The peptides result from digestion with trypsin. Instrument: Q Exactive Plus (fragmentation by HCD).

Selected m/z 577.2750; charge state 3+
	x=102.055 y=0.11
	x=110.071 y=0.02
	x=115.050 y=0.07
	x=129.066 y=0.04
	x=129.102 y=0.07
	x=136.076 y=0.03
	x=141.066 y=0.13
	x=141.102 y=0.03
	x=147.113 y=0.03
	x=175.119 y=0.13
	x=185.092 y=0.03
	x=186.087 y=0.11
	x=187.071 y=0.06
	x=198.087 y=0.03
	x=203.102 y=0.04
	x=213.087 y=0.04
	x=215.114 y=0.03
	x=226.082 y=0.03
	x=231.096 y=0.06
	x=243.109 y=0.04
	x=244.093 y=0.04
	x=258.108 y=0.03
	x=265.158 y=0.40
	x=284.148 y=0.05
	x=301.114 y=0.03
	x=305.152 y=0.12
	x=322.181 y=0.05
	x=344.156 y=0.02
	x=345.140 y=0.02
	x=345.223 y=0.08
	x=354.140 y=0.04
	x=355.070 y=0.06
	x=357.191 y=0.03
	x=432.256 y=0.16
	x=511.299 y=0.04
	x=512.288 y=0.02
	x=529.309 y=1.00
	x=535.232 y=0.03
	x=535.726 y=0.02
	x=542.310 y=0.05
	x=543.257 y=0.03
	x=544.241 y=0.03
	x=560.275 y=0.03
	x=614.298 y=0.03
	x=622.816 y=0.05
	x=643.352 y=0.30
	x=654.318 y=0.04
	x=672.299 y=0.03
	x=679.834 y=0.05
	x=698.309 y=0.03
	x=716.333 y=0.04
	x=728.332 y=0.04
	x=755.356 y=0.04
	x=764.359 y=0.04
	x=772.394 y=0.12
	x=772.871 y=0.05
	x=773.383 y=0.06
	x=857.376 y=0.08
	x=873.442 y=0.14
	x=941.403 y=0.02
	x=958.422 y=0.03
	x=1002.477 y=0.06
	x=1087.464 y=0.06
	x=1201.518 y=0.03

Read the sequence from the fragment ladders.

Neutral precursor mass: 1728.803 Da, from m/z 577.2750 at charge 3+.

From the C-terminus, the y series, with water plus one proton (19.018) as its origin:
y1 175.119: +156.101 = R
y3 345.223: +170.104 = possibly A + V, or G + L/I
y4 432.256: +87.033 = S
y5 529.309: +97.053 = P
y6 643.352: +114.043 = N
y7 772.394: +129.042 = E
y8 873.442: +101.048 = T
y9 1002.477: +129.035 = E
Whole peptide (MH+) minus the last y ion: 727.33 = an unread stretch

b ions: N-terminus first, starting mass one proton (1.007):
b? 115.050: +114.043 = perhaps N, or G + G
b? 186.087: +71.037 = A
b? 243.109: +57.022 = G
b? 728.332: +485.223 = an unread stretch
b? 857.376: +129.044 = E
b? 958.422: +101.046 = T
b? 1087.464: +129.042 = E
b? 1201.518: +114.054 = N

Reading, N- to C-terminus: [114.043]AG[485.223]ETENPS[170.104]R (unresolved stretches are given as masses).

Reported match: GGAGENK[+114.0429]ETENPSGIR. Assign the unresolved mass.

114.043 = GG (calculated 114.043)
485.223 = ENK[+114.0429] (calculated 485.223)
170.104 = GI (calculated 170.106)
Total: 1728.803 Da calculated, 1728.803 Da from the precursor.

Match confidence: 99%
Peak annotations: 102.055 is immonium E | 115.050 is b2+ | 129.066 is int. GA | 175.119 is y1+ | 185.092 is int. PS | 186.087 is b3+ | 187.071 is int. GE | 203.102 is int. ET-CO | 213.087 is int. ET-H2O | 215.114 is a4+ | 226.082 is int. EN-H2O | 231.096 is int. ET | 243.109 is b4+ | 244.093 is int. EN | 258.108 is int. AGE | 265.158 is y5++ | 301.114 is int. GEN | 322.181 is y6++ | 345.140 is int. TEN | 345.223 is y3+ | 354.140 is b5-H2O+ | 357.191 is int. NK[+114.0429] | 432.256 is y4+ | 511.299 is y5-H2O+ | 512.288 is y5-NH3+ | 529.309 is y5+ | 535.232 is b10-H2O++ | 535.726 is b10-NH3++ | 544.241 is b10++ | 614.298 is y10-NH3++ | 622.816 is y10++ | 643.352 is y6+ | 679.834 is y11++ | 728.332 is b7+ | 764.359 is y13-NH3++ | 772.394 is y7+ | 772.871 is y13++ | 857.376 is b8+ | 873.442 is y8+ | 941.403 is b9-NH3+ | 958.422 is b9+ | 1002.477 is y9+ | 1087.464 is b10+ | 1201.518 is b11+